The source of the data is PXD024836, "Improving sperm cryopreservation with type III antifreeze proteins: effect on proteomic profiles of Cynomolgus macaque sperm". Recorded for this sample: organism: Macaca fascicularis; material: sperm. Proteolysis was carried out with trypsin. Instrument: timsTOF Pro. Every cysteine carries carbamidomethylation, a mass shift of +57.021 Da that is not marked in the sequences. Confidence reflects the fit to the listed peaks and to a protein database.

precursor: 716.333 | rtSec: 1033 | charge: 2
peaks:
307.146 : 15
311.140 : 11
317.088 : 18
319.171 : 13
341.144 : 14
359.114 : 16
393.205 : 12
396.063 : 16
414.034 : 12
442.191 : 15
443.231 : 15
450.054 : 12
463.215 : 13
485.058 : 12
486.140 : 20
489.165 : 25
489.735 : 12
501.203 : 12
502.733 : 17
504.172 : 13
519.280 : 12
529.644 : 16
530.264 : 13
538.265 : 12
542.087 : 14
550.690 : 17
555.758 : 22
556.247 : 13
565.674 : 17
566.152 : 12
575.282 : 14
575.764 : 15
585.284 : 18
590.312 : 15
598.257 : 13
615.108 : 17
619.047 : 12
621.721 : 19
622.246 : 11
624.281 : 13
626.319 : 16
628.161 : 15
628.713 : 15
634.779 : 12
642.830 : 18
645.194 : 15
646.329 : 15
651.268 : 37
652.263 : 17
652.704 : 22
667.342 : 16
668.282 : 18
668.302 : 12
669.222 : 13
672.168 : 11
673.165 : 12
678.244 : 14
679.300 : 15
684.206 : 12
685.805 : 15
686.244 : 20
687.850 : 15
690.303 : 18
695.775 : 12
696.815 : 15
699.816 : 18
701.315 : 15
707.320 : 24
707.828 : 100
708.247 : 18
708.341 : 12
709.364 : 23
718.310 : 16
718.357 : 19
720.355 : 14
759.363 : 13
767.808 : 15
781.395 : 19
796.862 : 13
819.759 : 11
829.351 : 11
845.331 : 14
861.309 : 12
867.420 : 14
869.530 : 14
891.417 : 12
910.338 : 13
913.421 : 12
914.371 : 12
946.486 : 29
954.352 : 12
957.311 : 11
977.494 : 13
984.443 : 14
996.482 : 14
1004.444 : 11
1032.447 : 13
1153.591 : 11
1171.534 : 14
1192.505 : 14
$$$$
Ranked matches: no reliable match
Observed mass: 1430.651 Da